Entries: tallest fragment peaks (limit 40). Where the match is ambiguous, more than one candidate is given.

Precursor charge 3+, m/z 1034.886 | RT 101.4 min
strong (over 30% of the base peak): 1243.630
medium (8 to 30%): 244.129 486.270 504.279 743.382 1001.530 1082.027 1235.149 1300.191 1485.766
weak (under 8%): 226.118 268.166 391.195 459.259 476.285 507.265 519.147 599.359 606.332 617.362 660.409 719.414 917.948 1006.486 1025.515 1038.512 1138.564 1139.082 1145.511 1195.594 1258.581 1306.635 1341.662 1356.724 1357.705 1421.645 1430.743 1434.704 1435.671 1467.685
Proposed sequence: TAAFLLPILSQIYADGPGEALRAMKENGR (confidence 0.90)
Modifications: none
Molecular formula: C138H224N38O41S
Theoretical neutral mass: 3101.6332 Da
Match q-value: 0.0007
Protein match: ATP-dependent RNA helicase DDX3X (Ddx3x, Q62167)
Species: Mus musculus
Measured neutral mass: 3101.636 Da
Identified fragments:
226.118	b_3-H2O
244.129	b_3
391.195	b_4
476.285	a_5
486.270	b_5-H2O
504.279	b_5
599.359	b_6-H2O
617.362	b_6
743.382	y_14^2
917.948	y_17^2
1038.512	y_19^2
1082.027	y_20^2
1138.564	y_21^2
1243.630	y_23^2
1300.191	y_24^2
1356.724	y_25^2
1485.766	y_14

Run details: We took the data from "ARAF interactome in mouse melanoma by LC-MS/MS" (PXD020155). The sample originates from Mus musculus. Conditions of this sample: strain: NRAS-mutated mouse melanoma cells; material: cultured melanoma cells; medium: HAM F-12 with 10% fetal bovine serum; extract: anti-ARAF immunoprecipitation, on-bead tryptic digest. Proteolytic enzyme: trypsin. Spectra were recorded on Q Exactive HF-X using HCD fragmentation.